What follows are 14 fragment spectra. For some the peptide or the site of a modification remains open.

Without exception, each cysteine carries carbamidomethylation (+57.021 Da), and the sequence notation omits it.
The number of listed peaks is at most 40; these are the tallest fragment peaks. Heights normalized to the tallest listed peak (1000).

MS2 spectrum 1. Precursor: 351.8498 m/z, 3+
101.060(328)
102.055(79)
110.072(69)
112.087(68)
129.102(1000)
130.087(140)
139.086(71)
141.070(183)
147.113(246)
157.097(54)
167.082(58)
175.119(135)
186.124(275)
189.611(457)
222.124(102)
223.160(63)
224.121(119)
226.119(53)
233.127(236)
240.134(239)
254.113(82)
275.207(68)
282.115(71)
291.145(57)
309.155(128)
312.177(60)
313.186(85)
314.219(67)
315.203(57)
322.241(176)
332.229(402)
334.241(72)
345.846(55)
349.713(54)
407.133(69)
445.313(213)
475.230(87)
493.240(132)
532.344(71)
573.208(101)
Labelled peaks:
102.06	a1
129.10	y1-18
130.09	y1-17
147.11	y1
223.16	y4^2
240.13	b2-18
275.21	y2
314.22	y3-18
315.20	y6^2
332.23	y3
345.85	prec-18^3
349.71	y7-98^2
407.13	b3-18
445.31	y4
532.34	y5
Assignment: EKS[Phospho]PSLGKK [confident, 99%]

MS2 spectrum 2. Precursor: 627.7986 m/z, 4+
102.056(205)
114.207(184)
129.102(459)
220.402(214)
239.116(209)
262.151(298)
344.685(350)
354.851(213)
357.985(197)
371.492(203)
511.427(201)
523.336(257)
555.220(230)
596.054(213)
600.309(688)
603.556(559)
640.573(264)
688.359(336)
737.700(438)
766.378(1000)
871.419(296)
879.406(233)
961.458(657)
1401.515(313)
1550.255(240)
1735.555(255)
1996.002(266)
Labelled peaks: no ion series assigned
Assignment: none found

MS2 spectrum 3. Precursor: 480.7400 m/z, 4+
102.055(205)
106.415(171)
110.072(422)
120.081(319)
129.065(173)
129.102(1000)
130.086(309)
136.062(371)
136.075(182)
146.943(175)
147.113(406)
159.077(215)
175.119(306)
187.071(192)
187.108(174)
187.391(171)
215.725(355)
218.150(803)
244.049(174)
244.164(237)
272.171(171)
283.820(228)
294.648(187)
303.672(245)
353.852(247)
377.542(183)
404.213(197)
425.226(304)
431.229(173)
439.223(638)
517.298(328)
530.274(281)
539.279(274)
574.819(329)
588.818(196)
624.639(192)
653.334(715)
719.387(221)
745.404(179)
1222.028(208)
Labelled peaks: no ion series assigned
Assignment: no peptide assigned

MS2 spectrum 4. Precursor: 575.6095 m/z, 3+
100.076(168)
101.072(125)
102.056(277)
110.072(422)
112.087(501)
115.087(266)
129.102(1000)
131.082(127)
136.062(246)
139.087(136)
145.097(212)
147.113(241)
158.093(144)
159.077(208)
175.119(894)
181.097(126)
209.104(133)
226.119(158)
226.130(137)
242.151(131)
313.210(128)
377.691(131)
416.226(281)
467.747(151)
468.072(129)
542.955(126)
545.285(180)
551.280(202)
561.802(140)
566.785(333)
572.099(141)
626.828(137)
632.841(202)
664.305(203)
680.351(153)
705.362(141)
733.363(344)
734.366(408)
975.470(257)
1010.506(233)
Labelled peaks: no ion series assigned
Assignment: not identified

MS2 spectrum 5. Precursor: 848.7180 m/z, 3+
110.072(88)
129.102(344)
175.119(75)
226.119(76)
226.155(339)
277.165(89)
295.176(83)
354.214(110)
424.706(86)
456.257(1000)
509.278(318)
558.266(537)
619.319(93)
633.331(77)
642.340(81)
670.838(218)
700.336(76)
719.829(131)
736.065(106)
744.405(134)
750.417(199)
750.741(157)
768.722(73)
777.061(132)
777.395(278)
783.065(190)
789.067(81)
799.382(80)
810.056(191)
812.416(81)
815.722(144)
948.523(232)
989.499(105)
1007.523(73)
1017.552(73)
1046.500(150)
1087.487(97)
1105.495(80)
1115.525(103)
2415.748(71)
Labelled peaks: no ion series assigned
Assignment: none found

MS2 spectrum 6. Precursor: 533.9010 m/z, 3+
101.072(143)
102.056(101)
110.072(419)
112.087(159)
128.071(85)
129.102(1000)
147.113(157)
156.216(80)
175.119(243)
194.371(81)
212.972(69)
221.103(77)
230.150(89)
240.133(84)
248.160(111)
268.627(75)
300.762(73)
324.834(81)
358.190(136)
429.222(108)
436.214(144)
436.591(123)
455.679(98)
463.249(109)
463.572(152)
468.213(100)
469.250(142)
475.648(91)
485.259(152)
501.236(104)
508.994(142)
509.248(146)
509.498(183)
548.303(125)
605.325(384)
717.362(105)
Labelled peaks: no ion series assigned
Assignment: no peptide assigned

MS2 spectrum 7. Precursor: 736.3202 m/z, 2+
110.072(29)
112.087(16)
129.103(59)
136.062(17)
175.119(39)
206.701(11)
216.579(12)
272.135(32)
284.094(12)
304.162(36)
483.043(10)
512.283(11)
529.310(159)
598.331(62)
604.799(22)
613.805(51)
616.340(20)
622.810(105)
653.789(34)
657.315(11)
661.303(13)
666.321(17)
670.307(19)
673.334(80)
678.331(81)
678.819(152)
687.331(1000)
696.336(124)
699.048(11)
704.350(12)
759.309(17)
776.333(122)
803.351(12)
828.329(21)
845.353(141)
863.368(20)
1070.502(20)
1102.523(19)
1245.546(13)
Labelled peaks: no ion series assigned
Assignment: unknown

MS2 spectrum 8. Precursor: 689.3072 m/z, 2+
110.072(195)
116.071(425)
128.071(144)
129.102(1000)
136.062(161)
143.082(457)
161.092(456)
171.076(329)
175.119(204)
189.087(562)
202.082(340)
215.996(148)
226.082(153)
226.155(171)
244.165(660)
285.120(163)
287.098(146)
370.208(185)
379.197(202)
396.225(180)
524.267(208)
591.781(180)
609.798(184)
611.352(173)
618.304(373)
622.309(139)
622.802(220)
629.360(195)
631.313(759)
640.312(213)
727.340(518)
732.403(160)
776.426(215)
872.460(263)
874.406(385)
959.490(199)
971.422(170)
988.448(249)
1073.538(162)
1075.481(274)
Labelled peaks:
129.10	y1-18
161.09	a2
171.08	b2-18
189.09	b2
226.16	y2-18
244.17	y2
285.12	b3-18
629.36	y6-98
640.31	y5
727.34	y6
776.43	y7-98
874.41	y7
971.42	y8-17
988.45	y8
1075.48	y9
Assignment: STNSNFSKTS[Phospho]PK [fairly confident, 90%]; STNSNFSKT[Phospho]SPK [doubtful, 10%]

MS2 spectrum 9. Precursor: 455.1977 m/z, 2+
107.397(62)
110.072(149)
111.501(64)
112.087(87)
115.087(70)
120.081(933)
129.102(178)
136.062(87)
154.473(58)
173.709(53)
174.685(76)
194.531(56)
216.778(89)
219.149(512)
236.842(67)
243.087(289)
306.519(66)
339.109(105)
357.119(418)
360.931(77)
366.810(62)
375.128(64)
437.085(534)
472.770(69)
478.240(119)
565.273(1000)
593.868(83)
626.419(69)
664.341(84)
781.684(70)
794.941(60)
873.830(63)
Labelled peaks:
112.09	immonium R-17
120.08	immonium F
219.15	a2
478.24	y4-98
565.27	y5-98
664.34	y6-98
Assignment: FVSS[Phospho]FSR [leaning, 70%]; FVSSFS[Phospho]R [doubtful, 15%]; FVS[Phospho]SFSR [doubtful, 10%]

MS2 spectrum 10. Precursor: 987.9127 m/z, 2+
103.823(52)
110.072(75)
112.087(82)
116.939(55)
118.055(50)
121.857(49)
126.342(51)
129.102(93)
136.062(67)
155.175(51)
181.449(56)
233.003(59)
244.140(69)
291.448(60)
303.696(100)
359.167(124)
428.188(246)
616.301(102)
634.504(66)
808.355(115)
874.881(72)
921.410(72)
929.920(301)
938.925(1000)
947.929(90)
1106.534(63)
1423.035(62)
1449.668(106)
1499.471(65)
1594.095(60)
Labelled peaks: no ion series assigned
Assignment: no confident match

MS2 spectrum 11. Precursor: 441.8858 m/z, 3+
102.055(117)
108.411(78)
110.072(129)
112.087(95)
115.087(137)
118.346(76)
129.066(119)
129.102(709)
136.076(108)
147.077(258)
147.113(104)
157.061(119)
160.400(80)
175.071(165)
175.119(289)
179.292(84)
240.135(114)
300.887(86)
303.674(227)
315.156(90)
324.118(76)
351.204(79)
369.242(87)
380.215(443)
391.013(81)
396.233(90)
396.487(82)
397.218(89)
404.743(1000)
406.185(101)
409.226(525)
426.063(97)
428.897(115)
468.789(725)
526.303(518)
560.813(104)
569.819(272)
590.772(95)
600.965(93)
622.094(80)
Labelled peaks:
112.09	immonium R-17
147.08	a2
157.06	b2-18
175.07	b2
175.12	y1
404.74	y7-98^2
409.23	prec-98^3
468.79	y8-98^2
526.30	y9-98^2
569.82	y10-98^2
Assignment: SSDKPIRT[Phospho]PSR [leaning, 70%]; SSDKPIRTPS[Phospho]R [doubtful, 25%]

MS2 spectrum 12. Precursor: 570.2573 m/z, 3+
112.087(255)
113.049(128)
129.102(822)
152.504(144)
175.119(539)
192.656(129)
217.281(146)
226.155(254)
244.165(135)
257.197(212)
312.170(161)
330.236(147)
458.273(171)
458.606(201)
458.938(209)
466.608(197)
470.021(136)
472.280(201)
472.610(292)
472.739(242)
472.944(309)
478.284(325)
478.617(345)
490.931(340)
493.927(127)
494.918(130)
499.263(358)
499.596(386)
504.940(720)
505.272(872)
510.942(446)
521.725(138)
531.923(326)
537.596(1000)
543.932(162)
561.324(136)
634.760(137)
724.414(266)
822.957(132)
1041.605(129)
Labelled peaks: no ion series assigned
Assignment: unidentified

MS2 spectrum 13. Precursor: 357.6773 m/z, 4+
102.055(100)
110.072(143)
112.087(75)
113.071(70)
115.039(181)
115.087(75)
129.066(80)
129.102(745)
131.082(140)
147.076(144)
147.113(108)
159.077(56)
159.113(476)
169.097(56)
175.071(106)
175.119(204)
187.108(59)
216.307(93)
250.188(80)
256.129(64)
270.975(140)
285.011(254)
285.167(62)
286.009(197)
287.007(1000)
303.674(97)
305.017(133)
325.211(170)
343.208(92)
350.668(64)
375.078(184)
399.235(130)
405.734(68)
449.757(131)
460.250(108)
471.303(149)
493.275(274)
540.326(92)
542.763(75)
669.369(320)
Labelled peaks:
102.06	immonium E
112.09	immonium R-17
129.10	y1-18
131.08	a2
147.11	y1
159.08	b2
399.24	y7-98^2
449.76	y8-98^2
471.30	y4
493.28	y9-98^2
540.33	y5-98
669.37	y6-98
Assignment: ASSVSTKES[Phospho]PARK [confident, 98%]

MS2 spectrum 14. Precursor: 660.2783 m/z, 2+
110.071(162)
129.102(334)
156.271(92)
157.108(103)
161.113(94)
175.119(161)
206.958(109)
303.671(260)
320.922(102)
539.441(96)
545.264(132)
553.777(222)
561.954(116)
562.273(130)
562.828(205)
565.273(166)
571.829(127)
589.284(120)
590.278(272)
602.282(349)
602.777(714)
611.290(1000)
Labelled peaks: no ion series assigned
Assignment: unidentified

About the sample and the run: The material is from Homo sapiens. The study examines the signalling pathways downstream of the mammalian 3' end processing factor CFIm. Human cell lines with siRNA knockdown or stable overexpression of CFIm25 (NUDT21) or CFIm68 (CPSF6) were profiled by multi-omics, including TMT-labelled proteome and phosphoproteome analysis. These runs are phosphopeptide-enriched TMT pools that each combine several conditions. Note that the instrument was Q Exactive HF.